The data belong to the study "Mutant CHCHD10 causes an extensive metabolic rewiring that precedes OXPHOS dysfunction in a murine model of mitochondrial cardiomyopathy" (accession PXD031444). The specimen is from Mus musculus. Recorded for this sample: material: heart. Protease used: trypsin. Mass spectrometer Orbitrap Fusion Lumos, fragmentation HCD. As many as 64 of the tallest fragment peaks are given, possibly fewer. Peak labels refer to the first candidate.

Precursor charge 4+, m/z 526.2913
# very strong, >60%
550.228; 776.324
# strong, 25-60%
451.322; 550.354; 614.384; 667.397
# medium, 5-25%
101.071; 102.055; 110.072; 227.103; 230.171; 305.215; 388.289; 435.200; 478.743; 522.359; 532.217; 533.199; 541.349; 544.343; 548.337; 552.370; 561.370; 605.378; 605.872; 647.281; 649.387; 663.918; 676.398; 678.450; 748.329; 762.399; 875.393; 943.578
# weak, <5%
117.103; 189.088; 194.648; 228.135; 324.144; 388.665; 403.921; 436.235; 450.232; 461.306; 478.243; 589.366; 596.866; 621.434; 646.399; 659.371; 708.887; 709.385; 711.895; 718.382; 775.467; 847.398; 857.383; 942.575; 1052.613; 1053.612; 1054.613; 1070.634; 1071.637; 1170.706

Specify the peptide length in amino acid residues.
12 residues in total.

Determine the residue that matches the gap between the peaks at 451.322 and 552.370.
Difference 101.048, in line with threonine (T) (residue mass 101.048).

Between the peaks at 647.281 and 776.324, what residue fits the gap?
Subtraction gives 129.043, which matches the residue mass of glutamate (E) (129.043).

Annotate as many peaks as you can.
y1 +K[+304.2071]	451.322
y2 +T	552.370
y3 +D	667.397
y4++ +K[+304.2071]	550.354
y5++ +Q	614.384
y6++ +V	663.918
b3 +RYD	435.200
b4 +D	550.228
b5 +P	647.281
b5++	324.144
b6 +E	776.324
b6++	388.665
b7 +V	875.393
b9++ +QK[+304.2071]	718.382
y3-H2O	649.387
y4-H2O++	541.349
y5-H2O++	605.378
y5-NH3++	605.872
b4-H2O	532.217
b4-NH3	533.199
b7-H2O	857.383
a6	748.329
a7	847.398
PE internal	227.103
VQ internal	228.135
K[+304.2071]D internal	548.337
QK[+304.2071] internal	561.370
QK[+304.2071]D internal	676.398
VQK[+304.2071]D internal	775.467
imm Q	101.071
imm E	102.055
intact tag	305.215

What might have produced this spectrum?
RYDDPEVQK[+304.2071]DTK[+304.2071]
Confidence in the match: confident, 99%

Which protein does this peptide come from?
Stress-70 protein, mitochondrial (Hspa9, P38647), residues 127 to 138.